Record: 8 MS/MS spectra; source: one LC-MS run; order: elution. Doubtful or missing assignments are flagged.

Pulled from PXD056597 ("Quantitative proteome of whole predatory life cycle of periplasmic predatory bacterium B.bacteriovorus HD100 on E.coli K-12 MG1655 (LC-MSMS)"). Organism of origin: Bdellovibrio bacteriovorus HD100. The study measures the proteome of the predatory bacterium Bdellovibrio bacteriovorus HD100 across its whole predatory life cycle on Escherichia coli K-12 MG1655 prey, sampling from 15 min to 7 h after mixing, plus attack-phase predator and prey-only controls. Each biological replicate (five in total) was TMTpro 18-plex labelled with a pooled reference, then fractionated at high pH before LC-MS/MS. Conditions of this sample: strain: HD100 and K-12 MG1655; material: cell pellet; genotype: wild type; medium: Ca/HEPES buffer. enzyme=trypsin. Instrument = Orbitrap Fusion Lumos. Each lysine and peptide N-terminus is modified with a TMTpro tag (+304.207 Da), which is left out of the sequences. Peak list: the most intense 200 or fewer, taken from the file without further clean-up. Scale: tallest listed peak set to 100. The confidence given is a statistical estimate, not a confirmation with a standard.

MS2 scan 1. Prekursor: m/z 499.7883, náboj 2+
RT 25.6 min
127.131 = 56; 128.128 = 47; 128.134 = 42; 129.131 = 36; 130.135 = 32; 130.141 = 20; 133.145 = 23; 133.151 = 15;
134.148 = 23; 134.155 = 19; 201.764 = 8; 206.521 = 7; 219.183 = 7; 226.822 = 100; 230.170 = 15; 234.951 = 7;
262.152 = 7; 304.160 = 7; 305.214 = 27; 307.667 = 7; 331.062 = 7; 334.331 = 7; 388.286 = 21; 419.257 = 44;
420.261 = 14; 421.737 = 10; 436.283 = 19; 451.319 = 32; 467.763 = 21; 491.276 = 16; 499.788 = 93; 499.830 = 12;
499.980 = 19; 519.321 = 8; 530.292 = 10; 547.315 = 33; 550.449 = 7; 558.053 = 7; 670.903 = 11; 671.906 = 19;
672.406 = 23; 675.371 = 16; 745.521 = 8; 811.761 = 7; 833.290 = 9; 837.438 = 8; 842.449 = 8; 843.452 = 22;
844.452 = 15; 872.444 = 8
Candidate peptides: no confident match

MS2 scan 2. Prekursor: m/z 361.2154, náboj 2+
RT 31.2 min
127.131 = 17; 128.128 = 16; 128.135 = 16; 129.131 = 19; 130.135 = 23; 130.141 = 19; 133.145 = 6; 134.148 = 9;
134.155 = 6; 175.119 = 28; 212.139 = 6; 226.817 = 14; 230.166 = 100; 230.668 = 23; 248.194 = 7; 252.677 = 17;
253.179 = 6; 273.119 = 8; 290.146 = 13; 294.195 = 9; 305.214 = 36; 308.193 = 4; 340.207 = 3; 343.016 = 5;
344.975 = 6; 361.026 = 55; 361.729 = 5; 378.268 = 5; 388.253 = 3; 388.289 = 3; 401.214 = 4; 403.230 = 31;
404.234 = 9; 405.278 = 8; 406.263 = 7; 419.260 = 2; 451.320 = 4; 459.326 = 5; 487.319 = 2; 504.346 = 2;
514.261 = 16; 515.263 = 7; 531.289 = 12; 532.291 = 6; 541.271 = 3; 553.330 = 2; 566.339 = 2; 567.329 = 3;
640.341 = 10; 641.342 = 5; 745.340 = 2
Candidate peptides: no reliable match

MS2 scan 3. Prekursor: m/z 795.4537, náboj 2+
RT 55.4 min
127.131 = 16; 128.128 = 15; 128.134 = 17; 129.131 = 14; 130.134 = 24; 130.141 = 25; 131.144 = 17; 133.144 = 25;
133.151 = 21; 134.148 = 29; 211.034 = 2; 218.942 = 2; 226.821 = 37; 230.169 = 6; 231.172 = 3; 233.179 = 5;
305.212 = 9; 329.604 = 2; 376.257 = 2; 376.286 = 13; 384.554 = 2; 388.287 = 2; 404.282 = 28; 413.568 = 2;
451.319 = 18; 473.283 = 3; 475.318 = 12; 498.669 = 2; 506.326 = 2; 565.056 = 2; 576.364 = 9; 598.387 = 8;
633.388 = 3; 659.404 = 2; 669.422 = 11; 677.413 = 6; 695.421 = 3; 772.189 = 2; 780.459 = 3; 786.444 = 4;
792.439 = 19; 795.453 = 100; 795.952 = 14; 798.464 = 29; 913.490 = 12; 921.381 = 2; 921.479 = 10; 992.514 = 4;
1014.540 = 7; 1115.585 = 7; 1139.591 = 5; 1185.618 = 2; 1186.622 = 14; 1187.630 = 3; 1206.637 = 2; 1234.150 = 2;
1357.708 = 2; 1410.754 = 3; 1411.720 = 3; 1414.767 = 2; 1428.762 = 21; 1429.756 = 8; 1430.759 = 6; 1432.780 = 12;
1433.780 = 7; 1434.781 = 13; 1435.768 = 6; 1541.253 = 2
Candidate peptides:
1) ALSSEEAFK	strong
PTMs: only the fixed ones
Error: -1.8 ppm
Share of listed intensity explained: 62%
Taxon: Bdellovibrio bacteriovorus
Assignments: y1 +K (451.319), y2 +F (598.387), y3 +A (669.422), y4 +E (798.464), y6 +SE (1014.540), b3 +ALS (576.364), b5 +SE (792.439), b6 +E (921.479), b7 +A (992.514), b8 +F (1139.591), y4-18 (780.459), p-18^2 (786.444), p^2 (795.453), whole tag (305.212), reporter ion (127.131), reporter ion (128.128), reporter ion (128.134), reporter ion (129.131), reporter ion (130.134), reporter ion (130.141), reporter ion (131.144), reporter ion (133.144), reporter ion (133.151), reporter ion (134.148), p^2 M+1 (795.952)

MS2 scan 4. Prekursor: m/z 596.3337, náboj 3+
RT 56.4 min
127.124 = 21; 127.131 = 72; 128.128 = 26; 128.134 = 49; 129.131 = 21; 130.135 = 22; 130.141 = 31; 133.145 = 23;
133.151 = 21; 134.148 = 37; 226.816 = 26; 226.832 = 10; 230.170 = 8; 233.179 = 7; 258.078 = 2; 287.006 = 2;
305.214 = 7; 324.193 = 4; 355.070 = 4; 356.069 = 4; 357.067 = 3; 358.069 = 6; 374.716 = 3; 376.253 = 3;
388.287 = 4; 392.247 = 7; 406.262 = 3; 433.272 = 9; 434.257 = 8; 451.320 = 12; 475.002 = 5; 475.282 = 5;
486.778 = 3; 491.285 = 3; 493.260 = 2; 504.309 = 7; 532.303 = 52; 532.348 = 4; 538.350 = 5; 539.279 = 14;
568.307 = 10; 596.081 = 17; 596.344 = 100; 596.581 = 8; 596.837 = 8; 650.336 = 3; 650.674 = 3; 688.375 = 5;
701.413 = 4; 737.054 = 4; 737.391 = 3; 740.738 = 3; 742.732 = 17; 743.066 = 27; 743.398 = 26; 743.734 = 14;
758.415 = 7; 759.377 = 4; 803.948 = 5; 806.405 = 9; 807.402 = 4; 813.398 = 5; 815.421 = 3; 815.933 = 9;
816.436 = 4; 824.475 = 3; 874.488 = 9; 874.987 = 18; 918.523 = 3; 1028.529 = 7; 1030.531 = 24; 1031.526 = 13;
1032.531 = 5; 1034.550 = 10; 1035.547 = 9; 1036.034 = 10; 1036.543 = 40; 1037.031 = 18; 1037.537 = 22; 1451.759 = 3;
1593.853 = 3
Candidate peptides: no confident match

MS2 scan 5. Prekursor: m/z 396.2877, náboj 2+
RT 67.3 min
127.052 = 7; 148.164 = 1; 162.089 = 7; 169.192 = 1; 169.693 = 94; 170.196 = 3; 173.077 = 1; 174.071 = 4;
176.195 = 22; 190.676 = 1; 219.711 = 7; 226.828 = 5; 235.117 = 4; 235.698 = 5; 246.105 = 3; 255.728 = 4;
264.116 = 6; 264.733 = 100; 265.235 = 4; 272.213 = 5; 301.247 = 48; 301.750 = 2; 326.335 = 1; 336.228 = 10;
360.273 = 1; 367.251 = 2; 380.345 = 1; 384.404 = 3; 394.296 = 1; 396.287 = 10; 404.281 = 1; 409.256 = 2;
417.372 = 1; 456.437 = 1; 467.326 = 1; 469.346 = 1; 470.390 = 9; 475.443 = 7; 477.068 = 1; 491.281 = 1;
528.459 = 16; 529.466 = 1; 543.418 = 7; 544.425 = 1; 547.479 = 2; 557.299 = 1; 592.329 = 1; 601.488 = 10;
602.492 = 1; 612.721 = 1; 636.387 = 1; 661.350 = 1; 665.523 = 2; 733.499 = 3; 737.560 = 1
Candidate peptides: not identified

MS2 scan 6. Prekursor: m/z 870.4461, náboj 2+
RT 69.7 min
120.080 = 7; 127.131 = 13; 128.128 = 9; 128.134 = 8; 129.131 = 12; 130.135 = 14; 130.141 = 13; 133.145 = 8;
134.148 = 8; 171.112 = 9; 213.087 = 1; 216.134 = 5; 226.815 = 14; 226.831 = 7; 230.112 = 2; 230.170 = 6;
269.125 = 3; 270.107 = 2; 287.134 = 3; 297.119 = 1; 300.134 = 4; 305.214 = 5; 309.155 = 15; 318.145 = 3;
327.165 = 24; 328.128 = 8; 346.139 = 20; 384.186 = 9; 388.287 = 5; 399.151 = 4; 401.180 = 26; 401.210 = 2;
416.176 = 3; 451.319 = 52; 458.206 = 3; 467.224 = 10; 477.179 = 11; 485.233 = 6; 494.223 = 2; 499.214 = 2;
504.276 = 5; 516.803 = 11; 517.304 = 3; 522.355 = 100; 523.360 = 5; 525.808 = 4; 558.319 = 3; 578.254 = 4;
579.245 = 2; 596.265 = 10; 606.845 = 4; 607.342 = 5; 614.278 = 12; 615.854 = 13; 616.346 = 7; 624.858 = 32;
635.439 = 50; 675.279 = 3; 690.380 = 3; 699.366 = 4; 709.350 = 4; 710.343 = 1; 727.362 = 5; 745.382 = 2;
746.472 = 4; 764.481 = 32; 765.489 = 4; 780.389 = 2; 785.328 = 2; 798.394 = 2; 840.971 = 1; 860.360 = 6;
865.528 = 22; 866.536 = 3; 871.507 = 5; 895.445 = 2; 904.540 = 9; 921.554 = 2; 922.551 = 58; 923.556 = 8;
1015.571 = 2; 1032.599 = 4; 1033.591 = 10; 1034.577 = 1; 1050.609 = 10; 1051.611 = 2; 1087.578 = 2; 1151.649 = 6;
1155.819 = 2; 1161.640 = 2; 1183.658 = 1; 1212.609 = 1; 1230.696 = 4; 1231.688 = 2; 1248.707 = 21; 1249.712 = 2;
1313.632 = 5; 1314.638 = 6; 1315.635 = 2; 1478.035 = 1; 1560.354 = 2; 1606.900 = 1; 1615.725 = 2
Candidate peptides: unidentified

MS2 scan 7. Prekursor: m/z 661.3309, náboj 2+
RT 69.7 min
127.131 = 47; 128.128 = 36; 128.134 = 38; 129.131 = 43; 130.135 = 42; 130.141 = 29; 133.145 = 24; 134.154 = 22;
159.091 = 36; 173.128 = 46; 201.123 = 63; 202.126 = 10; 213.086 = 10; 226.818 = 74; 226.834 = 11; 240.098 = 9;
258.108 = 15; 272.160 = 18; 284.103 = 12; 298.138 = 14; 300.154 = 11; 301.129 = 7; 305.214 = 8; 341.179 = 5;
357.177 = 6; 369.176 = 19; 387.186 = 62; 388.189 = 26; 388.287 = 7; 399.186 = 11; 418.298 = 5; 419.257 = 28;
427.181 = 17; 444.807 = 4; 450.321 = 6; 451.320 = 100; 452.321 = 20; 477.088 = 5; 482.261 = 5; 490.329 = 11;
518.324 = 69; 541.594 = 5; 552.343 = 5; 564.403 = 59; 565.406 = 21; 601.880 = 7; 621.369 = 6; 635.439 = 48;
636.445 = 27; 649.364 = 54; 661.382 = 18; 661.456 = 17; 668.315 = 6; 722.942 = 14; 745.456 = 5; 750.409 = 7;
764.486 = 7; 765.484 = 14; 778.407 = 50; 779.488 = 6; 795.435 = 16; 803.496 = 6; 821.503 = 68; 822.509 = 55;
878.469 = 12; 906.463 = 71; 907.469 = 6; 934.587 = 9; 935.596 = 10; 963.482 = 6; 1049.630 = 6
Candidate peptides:
1) NVMEQWNP	weak
Assignments: b1 +N (419.257), b2 +V (518.324), b3 +M (649.364), b4 +E (778.407), b5 +Q (906.463), y2-17 (213.086), a2 (490.329), a3 (621.369), a4 (750.409), a5 (878.469), imm W (159.091), whole tag (305.214), reporter ion (127.131), reporter ion (128.128), reporter ion (128.134), reporter ion (129.131), reporter ion (130.135), reporter ion (130.141), reporter ion (133.145), reporter ion (134.154), b5 M+1 (907.469)

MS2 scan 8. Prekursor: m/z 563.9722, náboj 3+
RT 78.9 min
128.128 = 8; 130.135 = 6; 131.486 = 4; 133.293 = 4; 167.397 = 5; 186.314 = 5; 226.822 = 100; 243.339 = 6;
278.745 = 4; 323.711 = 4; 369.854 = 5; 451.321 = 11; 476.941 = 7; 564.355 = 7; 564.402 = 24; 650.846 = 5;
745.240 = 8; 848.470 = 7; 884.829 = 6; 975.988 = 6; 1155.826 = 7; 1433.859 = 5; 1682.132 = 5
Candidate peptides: unknown